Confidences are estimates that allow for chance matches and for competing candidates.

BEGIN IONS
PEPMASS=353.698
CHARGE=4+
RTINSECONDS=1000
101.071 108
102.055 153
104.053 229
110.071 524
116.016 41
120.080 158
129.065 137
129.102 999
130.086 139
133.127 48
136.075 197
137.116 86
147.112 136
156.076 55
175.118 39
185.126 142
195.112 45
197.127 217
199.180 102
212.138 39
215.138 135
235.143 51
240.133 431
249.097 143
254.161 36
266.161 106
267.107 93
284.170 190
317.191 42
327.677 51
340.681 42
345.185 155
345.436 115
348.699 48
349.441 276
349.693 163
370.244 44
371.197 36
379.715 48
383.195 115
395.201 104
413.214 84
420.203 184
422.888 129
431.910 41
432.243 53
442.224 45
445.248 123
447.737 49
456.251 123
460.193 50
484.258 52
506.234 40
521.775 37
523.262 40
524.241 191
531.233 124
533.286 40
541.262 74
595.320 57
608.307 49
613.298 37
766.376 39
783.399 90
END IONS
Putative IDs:
1) KQIMKEIQEHK	0.99
Cleavages seen: 7 of 10 | From protein: Septin-7 (SEPTIN7, Q16181) | Position in protein: 209-219 | Organism: Homo sapiens
Explained peaks:
147.112  y1+ +K
284.170  y2+ +H
413.214  y3+ +E
327.677  y5++ +IQ
783.399  y6+ +E
456.251  y7++ +K
521.775  y8++ +M
370.244  b3+ +KQI
379.715  b6++ +MKE
129.102  y1-H2O+
130.086  y1-NH3+
266.161  y2-H2O+
395.201  y3-H2O+
523.262  y4-H2O+
524.241  y4-NH3+
766.376  y6-NH3+
383.195  y6-H2O++
447.737  y7-NH3++
240.133  b2-NH3+
120.080  b2-H2O++
484.258  b4-NH3+
371.197  b6-NH3++
349.441  prec-NH3++++
249.097  internal-EH-H2O
267.107  internal-EH
101.071  immonium Q
102.055  immonium E
104.053  immonium M
110.071  immonium H
349.693  prec-NH3++++ M+1

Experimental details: Species: Homo sapiens. Sample conditions: extract: whole proteome; method: triplex SILAC (light/medium/heavy), basic reversed-phase fractionation, Q Exactive; silac mix: light lenalidomide 1 uM, medium lenalidomide 10 uM, heavy DMSO; fraction: 17. Cleavage enzyme: trypsin. Ions fragmented via HCD.